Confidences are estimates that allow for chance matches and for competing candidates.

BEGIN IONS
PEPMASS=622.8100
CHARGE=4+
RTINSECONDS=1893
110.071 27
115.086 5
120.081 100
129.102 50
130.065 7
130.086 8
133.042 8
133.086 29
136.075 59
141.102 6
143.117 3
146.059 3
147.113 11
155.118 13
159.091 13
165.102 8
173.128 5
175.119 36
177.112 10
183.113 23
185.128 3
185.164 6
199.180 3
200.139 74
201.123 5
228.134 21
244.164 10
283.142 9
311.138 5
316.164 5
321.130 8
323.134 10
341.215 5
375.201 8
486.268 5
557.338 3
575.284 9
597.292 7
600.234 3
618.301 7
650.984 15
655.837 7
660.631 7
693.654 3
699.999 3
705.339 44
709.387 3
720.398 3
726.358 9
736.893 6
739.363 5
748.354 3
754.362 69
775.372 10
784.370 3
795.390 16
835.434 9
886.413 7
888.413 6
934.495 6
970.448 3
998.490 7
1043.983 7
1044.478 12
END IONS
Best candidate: NLFYVERDTGNLYC[Carbamidomethyl]TRPVDR [0.90]
PTMs: carbamidomethylation on C14; Mass error: +5.8 ppm; Share of listed intensity explained: 53%; Backbone bonds with an ion: 6 of 19; Organism: Homo sapiens; Order taken from the database: N1-L2, V5-D8, T9-R16, P17-D19
Interpreted peaks:
m/z 120.081: F immonium
m/z 133.042: C(cam) immonium
m/z 136.075: Y immonium
m/z 175.119: y1
m/z 200.139: a2
m/z 228.134: b2
m/z 283.142: internal-FY-CO
m/z 311.138: internal-FY
m/z 375.201: b3
m/z 486.268: y4
m/z 618.301: p-H2O^4
m/z 650.984: y16^3
m/z 705.339: y17^3
m/z 726.358: y12^2
m/z 754.362: y18^3
m/z 886.413: y7-NH3

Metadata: In terms of species, the sample is from Homo sapiens. Sample conditions: material: urine; clinical group: healthy; extract: protein fraction (ultrafiltration retentate, digested); fraction: fraction 7-9; method: LC-MS/MS, Q Exactive. The peptide ions were fragmented by HCD.